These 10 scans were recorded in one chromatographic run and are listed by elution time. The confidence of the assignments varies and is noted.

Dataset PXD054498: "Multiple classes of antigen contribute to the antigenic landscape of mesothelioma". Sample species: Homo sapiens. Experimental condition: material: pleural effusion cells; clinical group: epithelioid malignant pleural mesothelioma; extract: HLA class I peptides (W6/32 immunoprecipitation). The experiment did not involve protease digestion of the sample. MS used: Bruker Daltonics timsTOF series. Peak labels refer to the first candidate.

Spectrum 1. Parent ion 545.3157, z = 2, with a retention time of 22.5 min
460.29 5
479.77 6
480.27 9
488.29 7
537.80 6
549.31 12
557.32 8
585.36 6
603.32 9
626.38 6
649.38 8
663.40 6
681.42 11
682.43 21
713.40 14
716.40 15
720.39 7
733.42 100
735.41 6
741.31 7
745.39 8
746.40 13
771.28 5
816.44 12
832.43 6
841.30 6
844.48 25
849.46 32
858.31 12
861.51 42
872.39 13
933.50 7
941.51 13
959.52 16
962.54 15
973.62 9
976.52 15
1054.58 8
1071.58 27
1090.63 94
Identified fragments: nothing assigned
Likeliest peptide: none found

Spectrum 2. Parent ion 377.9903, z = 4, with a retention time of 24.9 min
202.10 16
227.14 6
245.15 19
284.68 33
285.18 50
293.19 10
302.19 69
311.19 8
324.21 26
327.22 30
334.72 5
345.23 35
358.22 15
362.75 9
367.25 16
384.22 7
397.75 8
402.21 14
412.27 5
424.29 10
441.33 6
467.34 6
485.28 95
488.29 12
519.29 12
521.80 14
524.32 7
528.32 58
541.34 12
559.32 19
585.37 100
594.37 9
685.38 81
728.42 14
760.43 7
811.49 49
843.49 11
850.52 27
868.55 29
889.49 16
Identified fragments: nothing assigned
Likeliest peptide: unknown

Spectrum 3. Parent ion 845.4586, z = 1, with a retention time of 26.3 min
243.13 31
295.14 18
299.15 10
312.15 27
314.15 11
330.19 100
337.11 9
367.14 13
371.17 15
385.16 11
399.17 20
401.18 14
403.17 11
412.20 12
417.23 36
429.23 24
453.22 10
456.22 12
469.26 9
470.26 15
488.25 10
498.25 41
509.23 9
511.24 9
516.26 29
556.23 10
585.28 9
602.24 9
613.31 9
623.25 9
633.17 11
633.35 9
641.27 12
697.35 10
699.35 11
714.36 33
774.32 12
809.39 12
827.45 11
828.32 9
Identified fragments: y3 at 330.19; y4 at 417.23; b2 at 243.13; b4 at 429.23; b5 at 516.26; b6 at 613.31; b7 at 714.36; b5-H2O at 498.25; precursor-H2O at 827.45; internal ESVS at 403.17
Likeliest peptide: IESVSPTL (prob. 95%)
Backbone bonds with an ion: 5 of 7 | Stretches of unproven order: I1-E2, S3-V4

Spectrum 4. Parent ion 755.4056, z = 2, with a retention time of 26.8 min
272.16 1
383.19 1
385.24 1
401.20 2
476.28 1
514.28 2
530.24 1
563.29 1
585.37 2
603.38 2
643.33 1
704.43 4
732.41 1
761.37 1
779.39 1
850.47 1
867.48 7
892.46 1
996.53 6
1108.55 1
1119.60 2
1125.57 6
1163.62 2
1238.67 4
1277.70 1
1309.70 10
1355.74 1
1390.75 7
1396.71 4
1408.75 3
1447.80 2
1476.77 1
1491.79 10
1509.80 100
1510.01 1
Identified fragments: nothing assigned
Likeliest peptide: no confident match

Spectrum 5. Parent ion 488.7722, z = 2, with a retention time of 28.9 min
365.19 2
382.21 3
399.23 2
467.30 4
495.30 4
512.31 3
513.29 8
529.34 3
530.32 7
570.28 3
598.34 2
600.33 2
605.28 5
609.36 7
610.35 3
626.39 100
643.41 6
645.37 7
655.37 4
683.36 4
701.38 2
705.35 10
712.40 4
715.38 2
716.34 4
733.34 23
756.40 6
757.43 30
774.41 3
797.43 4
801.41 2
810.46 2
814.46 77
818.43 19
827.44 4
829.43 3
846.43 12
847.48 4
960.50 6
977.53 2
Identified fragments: y5 at 530.32; y6 at 643.41; y8 at 847.48; b7 at 774.41; y5-NH3 at 513.29; y6-NH3 at 626.39; b7-H2O at 756.40; b8-H2O at 827.44; internal KAQA at 399.23
Likeliest peptide: EGFLKAQAL (prob. 90%)
Backbone bonds with an ion: 4 of 8 | Stretches of unproven order: G2-F3, K5-Q7, A8-L9

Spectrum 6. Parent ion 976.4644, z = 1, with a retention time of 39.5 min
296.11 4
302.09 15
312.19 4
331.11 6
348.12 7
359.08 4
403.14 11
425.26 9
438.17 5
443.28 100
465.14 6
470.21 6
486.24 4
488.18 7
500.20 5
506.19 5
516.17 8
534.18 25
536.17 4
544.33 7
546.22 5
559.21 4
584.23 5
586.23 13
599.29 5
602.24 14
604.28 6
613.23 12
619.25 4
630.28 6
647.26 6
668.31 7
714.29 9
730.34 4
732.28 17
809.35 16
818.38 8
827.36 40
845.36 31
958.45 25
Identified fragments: y4 at 443.28; y5 at 544.33; b3 at 302.09; b5 at 534.18; b7 at 732.28; b8 at 845.36; b5-H2O at 516.17; b6-H2O at 613.23; b8-H2O at 827.36; a5 at 506.19; precursor-H2O at 958.45; internal PTL at 312.19; internal DMT at 348.12
Likeliest peptide: GEDMTPTLL (prob. 75%) / EDGMTPTLL (prob. 20%)

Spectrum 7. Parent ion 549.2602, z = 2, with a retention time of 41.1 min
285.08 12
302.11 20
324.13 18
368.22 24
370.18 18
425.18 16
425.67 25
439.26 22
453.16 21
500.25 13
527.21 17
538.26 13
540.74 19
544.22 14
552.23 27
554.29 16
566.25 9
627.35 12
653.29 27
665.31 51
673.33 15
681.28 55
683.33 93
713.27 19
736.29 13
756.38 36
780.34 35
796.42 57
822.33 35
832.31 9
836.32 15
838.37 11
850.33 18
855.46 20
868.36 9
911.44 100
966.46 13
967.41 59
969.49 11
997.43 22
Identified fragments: y3 at 368.22; y4 at 439.26; y5 at 554.29; y6 at 683.33; y7 at 796.42; y8 at 911.44; b2 at 302.11; b4 at 544.22; b8 at 966.46; y6-H2O at 665.31; b7-H2O 2+ at 425.18; precursor-NH3 2+ at 540.74; internal DAH at 324.13
Likeliest peptide: WDIEDAHVL (prob. 99%)
Backbone bonds with an ion: 7 of 8 | Stretches of unproven order: H7-V8

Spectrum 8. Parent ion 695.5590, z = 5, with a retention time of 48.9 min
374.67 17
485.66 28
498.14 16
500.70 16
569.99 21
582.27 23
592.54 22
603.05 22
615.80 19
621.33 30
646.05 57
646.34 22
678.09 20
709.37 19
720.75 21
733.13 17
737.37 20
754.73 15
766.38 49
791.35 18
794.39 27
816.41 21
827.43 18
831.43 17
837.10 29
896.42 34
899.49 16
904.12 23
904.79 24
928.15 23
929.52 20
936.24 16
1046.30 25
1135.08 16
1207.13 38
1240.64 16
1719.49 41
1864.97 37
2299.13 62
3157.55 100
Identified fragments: nothing assigned
Likeliest peptide: unidentified

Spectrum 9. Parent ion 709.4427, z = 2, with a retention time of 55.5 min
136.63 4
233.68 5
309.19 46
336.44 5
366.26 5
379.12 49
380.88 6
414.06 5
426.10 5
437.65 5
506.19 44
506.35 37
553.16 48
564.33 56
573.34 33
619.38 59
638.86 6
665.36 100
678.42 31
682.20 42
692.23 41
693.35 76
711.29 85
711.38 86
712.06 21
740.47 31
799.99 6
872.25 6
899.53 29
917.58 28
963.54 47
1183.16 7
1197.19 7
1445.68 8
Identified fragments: nothing assigned
Likeliest peptide: none found

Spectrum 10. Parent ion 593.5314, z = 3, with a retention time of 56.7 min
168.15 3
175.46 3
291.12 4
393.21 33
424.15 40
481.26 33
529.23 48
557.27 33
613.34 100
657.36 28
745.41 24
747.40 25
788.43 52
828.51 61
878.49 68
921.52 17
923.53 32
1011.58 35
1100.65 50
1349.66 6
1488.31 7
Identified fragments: nothing assigned
Likeliest peptide: no confident match